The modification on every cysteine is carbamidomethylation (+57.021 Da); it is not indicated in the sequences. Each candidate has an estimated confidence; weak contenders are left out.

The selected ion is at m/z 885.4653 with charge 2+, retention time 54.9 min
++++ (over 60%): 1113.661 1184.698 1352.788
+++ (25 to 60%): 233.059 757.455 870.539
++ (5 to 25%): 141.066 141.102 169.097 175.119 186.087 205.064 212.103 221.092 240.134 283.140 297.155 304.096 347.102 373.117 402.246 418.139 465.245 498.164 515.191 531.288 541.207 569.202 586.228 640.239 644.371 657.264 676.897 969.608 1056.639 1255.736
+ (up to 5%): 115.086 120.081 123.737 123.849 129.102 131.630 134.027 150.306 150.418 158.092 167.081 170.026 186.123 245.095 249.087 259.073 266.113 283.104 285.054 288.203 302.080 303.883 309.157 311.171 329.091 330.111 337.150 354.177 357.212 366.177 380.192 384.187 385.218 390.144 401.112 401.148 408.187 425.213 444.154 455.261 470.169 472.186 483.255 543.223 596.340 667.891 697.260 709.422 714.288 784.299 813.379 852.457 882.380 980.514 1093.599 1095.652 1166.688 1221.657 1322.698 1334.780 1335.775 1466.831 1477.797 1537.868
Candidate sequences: unidentified
Neutral mass: 1768.916 Da

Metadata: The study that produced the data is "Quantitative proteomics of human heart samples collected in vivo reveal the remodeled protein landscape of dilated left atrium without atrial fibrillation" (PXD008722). The sample originates from Homo sapiens. Experimental condition: material: right atrium biopsy; clinical group: mitral valve regurgitation; fraction: 10. The peptides result from digestion with trypsin. Peptides were fragmented with HCD and the spectra were recorded on Q Exactive.